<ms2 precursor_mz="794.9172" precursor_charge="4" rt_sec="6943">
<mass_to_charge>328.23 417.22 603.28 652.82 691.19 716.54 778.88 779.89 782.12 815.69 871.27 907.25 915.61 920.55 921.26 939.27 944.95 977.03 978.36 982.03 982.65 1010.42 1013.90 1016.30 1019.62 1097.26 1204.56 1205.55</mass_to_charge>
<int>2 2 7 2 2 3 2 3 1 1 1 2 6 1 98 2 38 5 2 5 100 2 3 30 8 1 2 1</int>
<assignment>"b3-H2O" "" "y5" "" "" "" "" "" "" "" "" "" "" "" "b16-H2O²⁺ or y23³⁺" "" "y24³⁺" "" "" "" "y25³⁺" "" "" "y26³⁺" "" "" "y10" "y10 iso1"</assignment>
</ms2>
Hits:
- MTLAPMLLLENHPFHLNPNNYISEIVR | good, 90%
Modified residues: none | Mass error: +2.7 ppm | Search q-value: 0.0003 | Source protein: Uncharacterized protein (KIW84_066599, A0A9D4WHX9) | Position in protein: 157-183 | Taxon: Pisum sativum | Measured neutral mass: 3175.640 Da | Order not shown by the fragments: A4-N17, P18-I22, S23-R27

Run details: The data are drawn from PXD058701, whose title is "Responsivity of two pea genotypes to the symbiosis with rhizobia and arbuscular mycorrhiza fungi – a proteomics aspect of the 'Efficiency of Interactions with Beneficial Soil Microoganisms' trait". The sample material stems from Lathyrus oleraceus. Recorded for this sample: strain: k-3358 (low responsive); material: root; treatment: non-inoculated control; time: 4 weeks growth; medium: non-sterile soil. Protease: trypsin. Precursors were fragmented using CID; instrument: LTQ Orbitrap. Fragment tolerance: 0.5 m/z.